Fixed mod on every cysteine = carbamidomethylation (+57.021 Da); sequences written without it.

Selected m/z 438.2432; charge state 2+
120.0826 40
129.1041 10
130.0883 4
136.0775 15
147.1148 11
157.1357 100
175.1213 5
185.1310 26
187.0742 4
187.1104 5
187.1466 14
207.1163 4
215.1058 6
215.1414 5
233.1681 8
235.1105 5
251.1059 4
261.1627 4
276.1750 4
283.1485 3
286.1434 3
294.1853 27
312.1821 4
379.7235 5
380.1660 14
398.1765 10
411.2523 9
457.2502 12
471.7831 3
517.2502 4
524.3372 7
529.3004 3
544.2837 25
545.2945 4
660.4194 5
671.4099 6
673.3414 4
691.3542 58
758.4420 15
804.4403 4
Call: ALFSYFK (firm)
Calculated mass: 874.4589 Da; Mass error: +14.8 ppm; Bonds covered: 6 of 6; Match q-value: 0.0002; Protein match: Mevalonate kinase (mvk, A0AAW9K5N4); Protein positions: 118-124
Annotation: imm. F (120.0826) | y1-H2O (129.1041) | y1-NH3 (130.0883) | imm. Y (136.0775) | y1 (147.1148) | a2 (157.1357) | b2 (185.1310) | int. FS-CO (207.1163) | int. LF-CO (233.1681) | int. FS (235.1105) | int. SY (251.1059) | int. LF (261.1627) | y2-H2O (276.1750) | y2 (294.1853) | int. FSY-H2O (380.1660) | int. FSY (398.1765) | y3 (457.2502) | y4 (544.2837) | y5-H2O (673.3414) | y5 (691.3542) | y6 (804.4403)

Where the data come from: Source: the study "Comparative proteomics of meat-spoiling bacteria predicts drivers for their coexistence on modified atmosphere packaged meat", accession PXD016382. Experimental condition: material: bacterial cells; medium: meat simulation medium; time: exponential growth phase. Enzyme: trypsin. Spectra were acquired by HCD fragmentation; the instrument was Q Exactive HF-X.